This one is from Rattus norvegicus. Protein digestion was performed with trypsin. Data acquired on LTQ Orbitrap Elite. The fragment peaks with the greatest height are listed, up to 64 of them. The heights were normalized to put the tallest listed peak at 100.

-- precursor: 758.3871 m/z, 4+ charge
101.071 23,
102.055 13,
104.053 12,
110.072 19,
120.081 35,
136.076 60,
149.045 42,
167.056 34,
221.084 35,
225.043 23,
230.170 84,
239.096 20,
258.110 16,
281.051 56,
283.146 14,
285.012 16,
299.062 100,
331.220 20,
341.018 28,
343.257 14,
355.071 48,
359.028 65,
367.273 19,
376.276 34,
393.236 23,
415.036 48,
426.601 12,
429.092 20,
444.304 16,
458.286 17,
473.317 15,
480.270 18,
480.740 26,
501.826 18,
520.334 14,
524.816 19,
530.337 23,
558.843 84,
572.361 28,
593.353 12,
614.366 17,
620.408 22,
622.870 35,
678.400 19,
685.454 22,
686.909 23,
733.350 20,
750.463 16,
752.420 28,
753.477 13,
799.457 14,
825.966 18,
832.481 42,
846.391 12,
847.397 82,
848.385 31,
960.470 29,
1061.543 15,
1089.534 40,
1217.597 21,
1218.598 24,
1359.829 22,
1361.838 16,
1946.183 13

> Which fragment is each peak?
376.276 y1
367.273 y2^2
473.317 y4^2
501.826 y5^2
530.337 y6^2
558.843 y7^2
622.870 y8^2
686.909 y9^2
752.420 y10^2
825.966 y11^2
343.257 b1
458.286 b2
733.350 b4
847.397 b5
960.470 b6
1089.534 b7
1217.597 b8
614.366 y8-17^2
678.400 y9-17^2
101.071 Imm-Q
102.055 Imm-E
104.053 Imm-M
120.081 Imm-F
136.076 Imm-Y
1218.598 b8 M+1

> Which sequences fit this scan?
[TMT6plex]-IDC[Carbamidomethyl]DNLEQYFMQQGGGPDK[TMT6plex]K[TMT6plex]
Conf.: very strong, 99%

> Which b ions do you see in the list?
b1, b2, b4, b5, b6, b7 and b8.